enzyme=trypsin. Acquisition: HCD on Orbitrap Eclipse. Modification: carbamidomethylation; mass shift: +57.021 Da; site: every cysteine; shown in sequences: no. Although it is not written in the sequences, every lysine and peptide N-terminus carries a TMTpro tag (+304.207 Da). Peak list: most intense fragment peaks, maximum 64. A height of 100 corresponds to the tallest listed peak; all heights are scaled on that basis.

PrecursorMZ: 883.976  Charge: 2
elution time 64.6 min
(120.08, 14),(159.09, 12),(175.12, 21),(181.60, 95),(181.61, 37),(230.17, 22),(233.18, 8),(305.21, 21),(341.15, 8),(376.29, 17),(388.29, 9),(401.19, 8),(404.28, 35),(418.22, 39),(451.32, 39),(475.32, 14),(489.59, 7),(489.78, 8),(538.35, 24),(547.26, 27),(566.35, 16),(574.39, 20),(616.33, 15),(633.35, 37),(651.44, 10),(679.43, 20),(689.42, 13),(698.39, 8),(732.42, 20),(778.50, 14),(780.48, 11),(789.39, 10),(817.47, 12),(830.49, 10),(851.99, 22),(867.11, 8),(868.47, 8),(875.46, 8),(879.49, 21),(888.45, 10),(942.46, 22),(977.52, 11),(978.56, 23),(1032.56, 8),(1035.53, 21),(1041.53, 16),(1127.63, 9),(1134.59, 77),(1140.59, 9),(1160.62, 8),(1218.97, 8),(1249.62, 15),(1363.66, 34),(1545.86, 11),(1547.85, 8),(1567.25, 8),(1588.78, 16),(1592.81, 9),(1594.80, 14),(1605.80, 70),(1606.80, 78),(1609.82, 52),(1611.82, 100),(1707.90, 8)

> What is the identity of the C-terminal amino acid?
Arginine [R].

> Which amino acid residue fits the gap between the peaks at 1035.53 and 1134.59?
The peaks are 99.06 apart, matching valine (V) with residue mass 99.07.

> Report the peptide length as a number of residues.
Number of residues: 12.

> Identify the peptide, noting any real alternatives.
VNDVFVIEEWGR
Probability correct: 0.99

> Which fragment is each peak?
immonium F (120.08); immonium W (159.09); y1 (175.12); tag ion (305.21); a1 (376.29); y3-NH3 (401.19); b1 (404.28); y3 (418.22); y4 (547.26); b3 (633.35); b4 (732.42); y6 (789.39); precursor-NH3²⁺ (875.46); b5 (879.49); y7 (888.45); b6 (978.56); y8 (1035.53); y9 (1134.59); y10 (1249.62); y11 (1363.66)

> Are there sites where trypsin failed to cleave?
None present.

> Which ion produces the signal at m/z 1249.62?
The identity of the m/z 1249.62 peak is y10: the last 10 residues (DVFVIEEWGR), charge 1+.

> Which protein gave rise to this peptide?
Peroxiredoxin-5, mitochondrial (Prdx5, P99029), residues 124 to 135.

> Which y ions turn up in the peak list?
y1, y3, y4, y6, y7, y8, y9, y10 and y11.